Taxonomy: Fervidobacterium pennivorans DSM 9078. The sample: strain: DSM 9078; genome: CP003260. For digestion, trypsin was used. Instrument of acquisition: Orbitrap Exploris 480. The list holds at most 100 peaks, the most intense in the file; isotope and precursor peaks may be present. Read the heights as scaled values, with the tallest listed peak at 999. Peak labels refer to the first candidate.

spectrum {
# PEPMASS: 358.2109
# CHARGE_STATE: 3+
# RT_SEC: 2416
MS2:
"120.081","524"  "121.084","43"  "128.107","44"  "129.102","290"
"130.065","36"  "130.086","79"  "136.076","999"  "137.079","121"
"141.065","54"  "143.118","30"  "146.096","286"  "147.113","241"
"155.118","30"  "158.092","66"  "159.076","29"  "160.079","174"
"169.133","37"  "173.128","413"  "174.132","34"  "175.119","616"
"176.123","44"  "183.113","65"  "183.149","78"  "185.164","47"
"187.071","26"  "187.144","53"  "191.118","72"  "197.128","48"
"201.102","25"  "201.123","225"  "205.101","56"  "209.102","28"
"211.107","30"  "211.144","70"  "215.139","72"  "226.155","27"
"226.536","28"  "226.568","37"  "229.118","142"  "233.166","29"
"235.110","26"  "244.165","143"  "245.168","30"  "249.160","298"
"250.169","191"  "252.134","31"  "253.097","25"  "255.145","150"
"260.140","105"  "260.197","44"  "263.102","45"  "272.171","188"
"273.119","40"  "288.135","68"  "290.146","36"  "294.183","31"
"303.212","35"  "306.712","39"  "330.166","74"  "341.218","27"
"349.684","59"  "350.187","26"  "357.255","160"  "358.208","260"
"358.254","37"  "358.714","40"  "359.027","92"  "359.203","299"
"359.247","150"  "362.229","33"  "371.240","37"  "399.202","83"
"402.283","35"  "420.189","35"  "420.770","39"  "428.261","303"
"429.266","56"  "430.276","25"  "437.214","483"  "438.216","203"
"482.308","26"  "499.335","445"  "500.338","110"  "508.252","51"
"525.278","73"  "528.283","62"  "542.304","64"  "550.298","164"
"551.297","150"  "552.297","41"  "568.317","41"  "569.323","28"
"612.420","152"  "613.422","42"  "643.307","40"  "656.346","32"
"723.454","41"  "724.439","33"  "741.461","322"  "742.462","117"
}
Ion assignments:
y1-NH3 158.09
y1 175.12
y1 isotope 176.12
a2 205.10
y4++ 250.17
y2 303.21
y5++ 306.71
internal TVE 330.17
precursor+++ 358.21
y6-H2O++ 362.23
y6++ 371.24
y3 402.28
y7++ 420.77
y4-NH3 482.31
y4 499.34
y4 isotope 500.34
y5 612.42
y5 isotope 613.42
y6-H2O 723.45
y6-NH3 724.44
y6 741.46
y6 isotope 742.46
Possible sequences:
1. MTVELPVKR: almost certain, 99%
PTMs: none | Monoisotopic mass: 1071.6111 Da | Error: -0.2 ppm | Source protein: Glycosyltransferase (Ferpe_0502, H9UAU7) | Residues: 1-9 | Protein's organism: Fervidobacterium pennivorans | Order taken from the database: M1-T2